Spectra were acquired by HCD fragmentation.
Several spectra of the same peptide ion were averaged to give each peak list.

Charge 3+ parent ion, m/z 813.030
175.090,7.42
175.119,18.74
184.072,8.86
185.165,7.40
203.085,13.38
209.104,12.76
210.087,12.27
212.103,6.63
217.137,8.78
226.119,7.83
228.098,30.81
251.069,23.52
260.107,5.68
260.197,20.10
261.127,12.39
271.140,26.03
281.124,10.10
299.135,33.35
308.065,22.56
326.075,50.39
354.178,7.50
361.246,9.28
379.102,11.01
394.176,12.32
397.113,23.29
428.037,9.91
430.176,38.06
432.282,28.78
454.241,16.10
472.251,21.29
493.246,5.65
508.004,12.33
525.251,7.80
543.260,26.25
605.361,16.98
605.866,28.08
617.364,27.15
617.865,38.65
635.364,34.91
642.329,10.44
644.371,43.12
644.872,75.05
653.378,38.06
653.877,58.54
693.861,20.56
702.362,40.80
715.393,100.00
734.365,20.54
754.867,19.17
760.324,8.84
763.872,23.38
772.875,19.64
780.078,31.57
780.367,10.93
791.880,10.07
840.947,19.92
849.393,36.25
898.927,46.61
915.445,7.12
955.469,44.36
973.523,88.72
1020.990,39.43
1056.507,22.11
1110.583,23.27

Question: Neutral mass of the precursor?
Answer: Taking the proton mass 1.00728 off the m/z and then multiplying by 3 gives 2436.068 Da.

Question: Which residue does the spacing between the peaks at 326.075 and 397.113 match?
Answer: They sit 71.038 apart, and that matches alanine (A) (residue mass 71.037).

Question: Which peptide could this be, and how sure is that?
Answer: S[Phospho]GTAMLVDDYGHHPTEVDATIK
Certainty: good

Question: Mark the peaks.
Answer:
973.523: y9
326.075: b3
898.927: y16²⁺
955.469: y17²⁺
1020.990: y18²⁺
430.176: b5-H3PO4
849.393: y15²⁺
299.135: b4-H3PO4
228.098: b3-H3PO4
432.282: y4
543.260: b6-H3PO4
397.113: b4
1110.583: y10
308.065: b3-H2O
1056.507: y19²⁺
734.365: y13²⁺
260.197: y2
203.085: int. AM
379.102: b4-H2O
780.367: parent-H3PO4³⁺
642.329: b7-H3PO4
791.880: y14²⁺
361.246: y3
175.090: int. AM-CO

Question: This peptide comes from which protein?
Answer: UDP-N-acetylmuramate--L-alanine ligase (murC, P17952), residues 343 to 364.

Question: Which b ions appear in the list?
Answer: b3 and b4.

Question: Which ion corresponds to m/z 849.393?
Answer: The identity of the m/z 849.393 peak is y15²⁺: the last 15 residues (DDYGHHPTEVDATIK), charge 2+.